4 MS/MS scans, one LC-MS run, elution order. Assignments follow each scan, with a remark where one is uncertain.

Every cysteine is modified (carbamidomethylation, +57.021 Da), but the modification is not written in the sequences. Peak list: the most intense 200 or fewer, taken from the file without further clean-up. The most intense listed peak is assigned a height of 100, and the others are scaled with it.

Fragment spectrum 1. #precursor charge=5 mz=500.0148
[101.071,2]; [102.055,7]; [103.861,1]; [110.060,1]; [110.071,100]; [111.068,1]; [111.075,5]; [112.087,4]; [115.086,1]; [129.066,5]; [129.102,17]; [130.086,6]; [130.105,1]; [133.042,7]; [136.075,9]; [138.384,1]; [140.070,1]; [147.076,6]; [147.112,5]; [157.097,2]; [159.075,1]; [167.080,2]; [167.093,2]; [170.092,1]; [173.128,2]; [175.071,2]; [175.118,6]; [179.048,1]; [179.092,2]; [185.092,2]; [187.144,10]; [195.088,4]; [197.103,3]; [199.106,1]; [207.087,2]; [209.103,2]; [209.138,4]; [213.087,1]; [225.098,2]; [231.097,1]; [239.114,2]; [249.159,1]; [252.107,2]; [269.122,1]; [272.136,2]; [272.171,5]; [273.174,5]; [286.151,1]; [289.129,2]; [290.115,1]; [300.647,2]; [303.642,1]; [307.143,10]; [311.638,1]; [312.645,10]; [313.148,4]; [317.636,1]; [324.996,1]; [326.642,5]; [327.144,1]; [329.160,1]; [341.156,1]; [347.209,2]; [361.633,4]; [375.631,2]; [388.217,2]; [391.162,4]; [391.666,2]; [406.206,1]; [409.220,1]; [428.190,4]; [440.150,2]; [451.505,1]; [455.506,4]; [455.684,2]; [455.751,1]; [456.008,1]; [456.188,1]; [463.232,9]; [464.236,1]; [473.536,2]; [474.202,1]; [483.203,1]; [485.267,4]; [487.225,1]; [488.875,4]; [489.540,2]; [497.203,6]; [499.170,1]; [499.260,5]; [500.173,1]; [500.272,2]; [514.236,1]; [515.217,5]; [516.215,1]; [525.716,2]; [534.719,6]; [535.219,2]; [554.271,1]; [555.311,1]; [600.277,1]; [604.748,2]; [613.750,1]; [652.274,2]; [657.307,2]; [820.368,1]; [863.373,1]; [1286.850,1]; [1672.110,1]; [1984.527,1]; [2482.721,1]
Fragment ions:
101.071: int(GA-CO)
102.055: Imm-E
110.071: Imm-H
111.075: Imm-H iso1
112.087: Imm-R-NH3
129.066: int(GA)
129.102: y1-H2O
130.086: y1-NH3
130.105: y1-H2O iso1
133.042: Imm-C(cam)
136.075: Imm-Y
147.076: int(SS-CO)
147.112: y1
157.097: int(GV)
159.075: int(TG)
167.093: int(GH-CO)
175.071: int(SS)
195.088: int(GH)
197.103: int(SH-CO)
207.087: int(SH-H2O)
213.087: int(ET-H2O)
225.098: int(SH)
231.097: int(ET)
239.114: int(HT)
252.107: int(GHG)
272.136: b2
289.129: y2-H2O
290.115: y2-NH3
300.647: y5++
307.143: y2
326.642: b6-H3PO4++
327.144: b6-H3PO4++ iso1
329.160: y6++
341.156: b3-H3PO4
375.631: b6++
391.162: b7-H3PO4++
391.666: b7-H3PO4++ iso1
406.206: y3
428.190: b4-H3PO4
440.150: b7++
455.684: b8-H3PO4++
456.188: b8-H3PO4++ iso1
463.232: y4
464.236: y4 iso1
515.217: b5-H3PO4
516.215: b5-H3PO4 iso1
534.719: b10-H3PO4++
535.219: b10-H3PO4++ iso1
613.750: b12-H3PO4++
652.274: b6-H3PO4
657.307: y6
820.368: y7
Proposed sequence: RDS(ph)SSHEETGASHTLYGHGVCK isolated at M+1 - 0.55 / RDSS(ph)SHEETGASHTLYGHGVCK isolated at M+1 - 0.25 / RDSSS(ph)HEETGASHTLYGHGVCK isolated at M+1 - 0.15

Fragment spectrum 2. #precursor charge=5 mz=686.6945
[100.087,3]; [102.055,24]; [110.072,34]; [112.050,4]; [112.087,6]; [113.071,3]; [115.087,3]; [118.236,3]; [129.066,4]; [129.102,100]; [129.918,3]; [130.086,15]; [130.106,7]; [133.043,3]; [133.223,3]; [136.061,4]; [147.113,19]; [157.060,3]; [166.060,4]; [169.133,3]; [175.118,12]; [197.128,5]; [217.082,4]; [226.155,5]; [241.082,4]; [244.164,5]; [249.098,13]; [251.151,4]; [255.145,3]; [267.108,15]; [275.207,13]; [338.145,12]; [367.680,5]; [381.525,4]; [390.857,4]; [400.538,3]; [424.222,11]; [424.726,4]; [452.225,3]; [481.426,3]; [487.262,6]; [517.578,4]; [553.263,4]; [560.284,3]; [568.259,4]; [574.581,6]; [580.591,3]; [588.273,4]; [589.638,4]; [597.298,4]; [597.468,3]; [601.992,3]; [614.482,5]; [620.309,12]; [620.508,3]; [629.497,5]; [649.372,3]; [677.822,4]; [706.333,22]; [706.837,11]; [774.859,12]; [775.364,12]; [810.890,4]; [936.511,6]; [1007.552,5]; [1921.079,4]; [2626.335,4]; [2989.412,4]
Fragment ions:
102.055: Imm-E
110.072: Imm-H
112.087: Imm-R-NH3
133.043: Imm-C(cam)
175.118: y1
251.151: b2
255.145: y2-NH3
424.222: b7-H3PO4++
424.726: b7-H3PO4++ iso1
452.225: y12+++
487.262: y4
553.263: b9-H3PO4++
620.309: y11++
649.372: b5
677.822: y12++
706.333: y13++
706.837: y13++ iso1
774.859: y14++
775.364: y14++ iso1
Proposed sequence: LHRIET(ph)DEEESCDNAHGDANQPARDSQPR isolated at M+2 - 0.85

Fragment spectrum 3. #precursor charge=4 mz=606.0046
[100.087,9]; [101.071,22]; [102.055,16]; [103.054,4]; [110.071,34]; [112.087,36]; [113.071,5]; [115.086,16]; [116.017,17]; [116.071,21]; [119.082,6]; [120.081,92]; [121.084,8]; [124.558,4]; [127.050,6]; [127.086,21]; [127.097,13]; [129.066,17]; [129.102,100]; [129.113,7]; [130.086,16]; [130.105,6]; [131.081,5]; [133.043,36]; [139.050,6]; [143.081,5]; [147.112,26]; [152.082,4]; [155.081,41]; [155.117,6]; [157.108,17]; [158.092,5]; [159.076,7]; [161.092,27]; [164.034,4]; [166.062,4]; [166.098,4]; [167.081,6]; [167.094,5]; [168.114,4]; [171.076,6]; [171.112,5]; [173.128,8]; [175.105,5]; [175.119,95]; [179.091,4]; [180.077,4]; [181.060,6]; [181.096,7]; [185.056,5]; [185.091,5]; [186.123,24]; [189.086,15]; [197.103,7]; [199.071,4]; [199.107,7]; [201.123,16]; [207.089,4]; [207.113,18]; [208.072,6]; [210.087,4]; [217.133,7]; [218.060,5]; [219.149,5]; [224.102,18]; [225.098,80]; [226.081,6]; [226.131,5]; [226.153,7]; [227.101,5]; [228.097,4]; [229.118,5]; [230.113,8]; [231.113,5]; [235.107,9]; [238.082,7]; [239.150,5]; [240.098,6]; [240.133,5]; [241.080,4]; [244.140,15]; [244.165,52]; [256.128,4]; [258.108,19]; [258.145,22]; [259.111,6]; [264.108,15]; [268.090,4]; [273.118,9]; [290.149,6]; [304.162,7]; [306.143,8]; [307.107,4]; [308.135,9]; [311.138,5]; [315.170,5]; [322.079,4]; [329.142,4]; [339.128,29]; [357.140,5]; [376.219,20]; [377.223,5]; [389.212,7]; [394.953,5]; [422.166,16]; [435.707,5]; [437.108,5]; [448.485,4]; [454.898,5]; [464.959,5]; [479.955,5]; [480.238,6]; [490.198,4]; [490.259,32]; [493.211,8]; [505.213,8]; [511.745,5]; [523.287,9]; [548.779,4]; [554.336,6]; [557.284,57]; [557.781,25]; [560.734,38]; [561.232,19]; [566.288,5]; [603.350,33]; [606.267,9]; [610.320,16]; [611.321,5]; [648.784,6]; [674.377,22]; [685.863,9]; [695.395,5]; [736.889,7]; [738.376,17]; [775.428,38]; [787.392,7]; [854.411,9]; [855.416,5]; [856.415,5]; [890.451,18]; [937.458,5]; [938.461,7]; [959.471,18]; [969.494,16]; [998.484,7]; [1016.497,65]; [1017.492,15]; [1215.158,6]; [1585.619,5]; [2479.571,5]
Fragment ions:
101.071: Imm-Q
102.055: Imm-E
110.071: Imm-H
112.087: Imm-R-NH3
120.081: Imm-F
121.084: Imm-F iso1
129.102: y1-H2O
129.113: Imm-R
130.086: y1-NH3
130.105: y1-H2O iso1
133.043: Imm-C(cam)
147.112: y1
197.103: a2
207.089: b2-H2O
225.098: b2
258.145: y2-NH3
306.143: int(ASF)
308.135: b3-H3PO4
376.219: y3
377.223: y3 iso1
511.745: b9-H3PO4++
523.287: y4
560.734: b9++
561.232: b9++ iso1
610.320: y5
611.321: y5 iso1
648.784: b11-H3PO4++
738.376: y7
Proposed sequence: SHT(ph)GERPFQCNQCGASFTQK isolated at M+1 - 0.80 / S(ph)HTGERPFQCNQCGASFTQK isolated at M+1 - 0.05

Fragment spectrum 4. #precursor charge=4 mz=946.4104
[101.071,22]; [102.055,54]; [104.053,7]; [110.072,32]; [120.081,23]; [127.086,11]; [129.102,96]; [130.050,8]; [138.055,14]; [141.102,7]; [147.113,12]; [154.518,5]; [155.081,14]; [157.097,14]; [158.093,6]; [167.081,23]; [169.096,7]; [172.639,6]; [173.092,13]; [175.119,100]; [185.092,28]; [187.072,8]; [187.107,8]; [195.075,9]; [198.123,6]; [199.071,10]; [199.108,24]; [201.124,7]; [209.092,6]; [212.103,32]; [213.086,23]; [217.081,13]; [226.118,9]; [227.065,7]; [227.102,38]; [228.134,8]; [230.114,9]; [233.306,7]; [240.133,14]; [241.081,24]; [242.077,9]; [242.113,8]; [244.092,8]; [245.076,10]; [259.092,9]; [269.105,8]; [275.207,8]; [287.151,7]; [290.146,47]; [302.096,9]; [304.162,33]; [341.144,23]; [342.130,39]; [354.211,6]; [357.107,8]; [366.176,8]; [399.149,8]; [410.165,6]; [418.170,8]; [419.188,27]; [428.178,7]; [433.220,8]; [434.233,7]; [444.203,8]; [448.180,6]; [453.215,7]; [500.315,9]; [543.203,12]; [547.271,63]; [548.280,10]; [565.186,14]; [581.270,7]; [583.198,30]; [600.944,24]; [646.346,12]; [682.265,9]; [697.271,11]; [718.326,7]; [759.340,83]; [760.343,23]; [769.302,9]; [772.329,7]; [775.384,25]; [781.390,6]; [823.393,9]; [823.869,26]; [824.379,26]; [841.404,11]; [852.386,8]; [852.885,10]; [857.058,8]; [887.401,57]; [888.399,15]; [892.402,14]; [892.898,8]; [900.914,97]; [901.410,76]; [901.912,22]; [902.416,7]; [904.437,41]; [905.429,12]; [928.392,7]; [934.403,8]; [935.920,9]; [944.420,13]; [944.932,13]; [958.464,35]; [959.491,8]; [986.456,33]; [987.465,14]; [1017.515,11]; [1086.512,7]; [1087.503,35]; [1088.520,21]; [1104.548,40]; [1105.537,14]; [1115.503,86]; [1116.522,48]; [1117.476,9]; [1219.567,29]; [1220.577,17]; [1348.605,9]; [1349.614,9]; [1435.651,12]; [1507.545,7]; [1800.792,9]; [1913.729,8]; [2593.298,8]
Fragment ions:
101.071: Imm-Q
102.055: Imm-E
120.081: Imm-F
127.086: int(PG-CO)
155.081: int(PG)
157.097: int(SP-CO)
158.093: y1-NH3
167.081: int(SP-H2O)
169.096: int(VS-H2O)
175.119: y1
185.092: int(SP)
187.107: int(VS)
199.071: int(SE-H2O)
199.108: int(EP-CO)
201.124: int(SI)
209.092: int(EP-H2O)
212.103: int(NP)
213.086: int(PD)
217.081: int(SE)
227.065: int(ED-H2O)
227.102: int(EP)
228.134: int(QV)
241.081: int(EE-H2O)
242.113: int(SPG)
244.092: int(EN)
245.076: int(ED)
259.092: int(EE)
287.151: b2-NH3
290.146: y2
302.096: int(EDG)
341.144: int(ENP)
342.130: int(PED)
366.176: int(PGPN)
399.149: int(PEDG)
419.188: y3
428.178: int(PNSE)
433.220: b3
444.203: b7++
543.203: int(PNSED)
547.271: b4
600.944: y16+++
646.346: y5
718.326: y12++
759.340: b6
760.343: b6 iso1
775.384: y6
823.869: y14++
852.386: y15++
852.885: y15++ iso1
887.401: b7
888.399: b7 iso1
892.402: y16-NH3++
892.898: y16-NH3++ iso1
900.914: y16++
901.410: y16++ iso1
901.912: y16++ iso2
902.416: y16++ iso3
904.437: y7
935.920: y17-NH3++
944.420: y17++
958.464: a8
986.456: b8
987.465: b8 iso1
1017.515: y8
1087.503: y9-NH3
1104.548: y9
1115.503: b9
1219.567: y10
1220.577: y10 iso1
1348.605: y11
1349.614: y11 iso1
1435.651: y12
1800.792: y16
Proposed sequence: FRENPDQVEPEDGS(ph)DVSPGPNSEDSIEEVKEDR isolated at M+1 - 0.75 / FRENPDQVEPEDGSDVS(ph)PGPNSEDSIEEVKEDR isolated at M+1 - 0.25

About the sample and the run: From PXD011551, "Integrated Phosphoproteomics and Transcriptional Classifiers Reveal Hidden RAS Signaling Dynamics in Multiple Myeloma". The sample is from Homo sapiens. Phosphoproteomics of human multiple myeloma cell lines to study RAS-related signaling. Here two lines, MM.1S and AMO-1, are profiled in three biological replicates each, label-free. The sample: health: multiple myeloma; strain: MM.1S; extract: phosphopeptide enrichment (Fe3+-IMAC). Proteolysis was carried out with trypsin. Measured on Q Exactive Plus (HCD).